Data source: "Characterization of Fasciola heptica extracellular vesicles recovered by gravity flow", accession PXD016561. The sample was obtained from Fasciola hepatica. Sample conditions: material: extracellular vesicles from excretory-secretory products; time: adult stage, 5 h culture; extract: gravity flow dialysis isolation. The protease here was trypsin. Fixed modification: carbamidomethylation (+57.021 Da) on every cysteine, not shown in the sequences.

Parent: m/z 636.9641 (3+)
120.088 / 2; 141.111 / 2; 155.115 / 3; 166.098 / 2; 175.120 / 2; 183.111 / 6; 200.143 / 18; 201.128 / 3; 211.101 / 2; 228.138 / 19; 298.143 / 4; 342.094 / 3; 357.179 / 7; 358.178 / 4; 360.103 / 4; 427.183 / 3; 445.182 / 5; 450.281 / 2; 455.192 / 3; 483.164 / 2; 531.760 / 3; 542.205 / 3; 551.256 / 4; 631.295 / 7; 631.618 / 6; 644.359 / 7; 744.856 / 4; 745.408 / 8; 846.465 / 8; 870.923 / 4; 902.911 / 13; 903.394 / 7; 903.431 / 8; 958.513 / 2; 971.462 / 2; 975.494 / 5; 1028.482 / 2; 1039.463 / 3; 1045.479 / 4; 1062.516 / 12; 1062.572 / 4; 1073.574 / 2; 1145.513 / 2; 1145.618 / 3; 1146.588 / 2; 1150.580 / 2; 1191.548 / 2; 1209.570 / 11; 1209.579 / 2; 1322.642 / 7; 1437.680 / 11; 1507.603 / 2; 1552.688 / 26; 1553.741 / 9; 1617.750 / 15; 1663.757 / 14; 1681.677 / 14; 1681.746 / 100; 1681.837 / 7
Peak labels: 175.12 is y1, 200.14 is a2, 228.14 is b2, 342.09 is internal-EDD-H2O, 357.18 is b3, 360.10 is internal-EDD, 450.28 is y3, 531.76 is y9^2+, 631.30 is precursor-NH3^3+, 644.36 is y5, 745.41 is y6, 846.47 is y7, 975.49 is y8, 1062.52 is y9, 1191.55 is y10-H2O, 1209.57 is y10, 1322.64 is y11, 1437.68 is y12, 1552.69 is y13, 1617.75 is y14-CH4SO, 1663.76 is y14-H2O, 1681.75 is y14
Proposed sequence: NLEDDIM[+15.9949]SETTGHFKR
P(correct): 0.99
Modified residues: oxidation on M7 | Error: +1.1 ppm | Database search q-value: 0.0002 | Precursor neutral mass: 1907.870 Da | Residues the ladder does not order: N1-L2, G12-H13, F14-K15